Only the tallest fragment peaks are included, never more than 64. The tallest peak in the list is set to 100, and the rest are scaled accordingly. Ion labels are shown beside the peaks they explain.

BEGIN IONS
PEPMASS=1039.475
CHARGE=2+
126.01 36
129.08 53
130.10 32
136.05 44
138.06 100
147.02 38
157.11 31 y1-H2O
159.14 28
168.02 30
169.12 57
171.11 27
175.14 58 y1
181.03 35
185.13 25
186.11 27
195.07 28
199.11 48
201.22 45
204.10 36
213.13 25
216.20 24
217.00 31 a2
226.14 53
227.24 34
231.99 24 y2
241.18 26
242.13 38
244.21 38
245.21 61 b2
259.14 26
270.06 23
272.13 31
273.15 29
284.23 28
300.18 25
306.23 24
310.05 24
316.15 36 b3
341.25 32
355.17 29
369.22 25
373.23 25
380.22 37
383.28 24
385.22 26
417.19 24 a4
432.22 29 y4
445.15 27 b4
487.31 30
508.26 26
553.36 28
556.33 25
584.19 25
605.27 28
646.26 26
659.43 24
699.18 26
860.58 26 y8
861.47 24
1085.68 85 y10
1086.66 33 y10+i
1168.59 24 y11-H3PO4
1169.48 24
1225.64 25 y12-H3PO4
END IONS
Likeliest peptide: DEAEAPAAGT(+79.97)PQLSEVSLGR (0.90); alternatively DEAEAPAAGTPQLS(+79.97)EVSLGR (0.05)
Modifications: phosphorylation on T10
Formula: C83H137N24O36P
Theoretical neutral mass: 2076.9365 Da
Cleavages seen: 8 of 19
Protein: Membrane-associated phosphatidylinositol transfer protein 3 (Pitpnm3, Q3UHE1)
Residues: 370-389
Protein's organism: Mus musculus
Order taken from the database: D1-E2, A5-T10, P11-Q12, L13-V16, S17-L18

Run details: Organism of origin: Mus musculus. The experiment used Orbitrap Fusion Lumos as its mass spectrometer. Fragment masses are of low resolution, good to about 0.5 m/z.